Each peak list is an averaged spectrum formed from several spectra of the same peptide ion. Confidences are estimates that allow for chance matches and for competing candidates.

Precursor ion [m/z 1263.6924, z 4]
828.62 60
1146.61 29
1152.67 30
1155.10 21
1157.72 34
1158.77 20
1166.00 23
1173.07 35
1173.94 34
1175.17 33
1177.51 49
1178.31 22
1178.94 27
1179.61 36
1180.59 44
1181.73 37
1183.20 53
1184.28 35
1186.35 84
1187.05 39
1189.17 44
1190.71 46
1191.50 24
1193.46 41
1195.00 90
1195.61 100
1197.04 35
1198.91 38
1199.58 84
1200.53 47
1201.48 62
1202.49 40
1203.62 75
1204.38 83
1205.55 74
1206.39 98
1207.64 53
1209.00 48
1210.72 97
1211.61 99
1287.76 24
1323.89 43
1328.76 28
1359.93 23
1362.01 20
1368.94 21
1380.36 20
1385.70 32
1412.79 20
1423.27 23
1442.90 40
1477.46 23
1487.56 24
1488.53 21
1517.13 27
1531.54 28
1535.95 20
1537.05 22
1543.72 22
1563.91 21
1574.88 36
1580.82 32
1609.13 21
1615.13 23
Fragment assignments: -
Proposed peptides: no peptide assigned

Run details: Species sampled: Plasmodium falciparum. MS/MS fragmentation: CID. Fragment masses are of low resolution, good to about 0.5 m/z.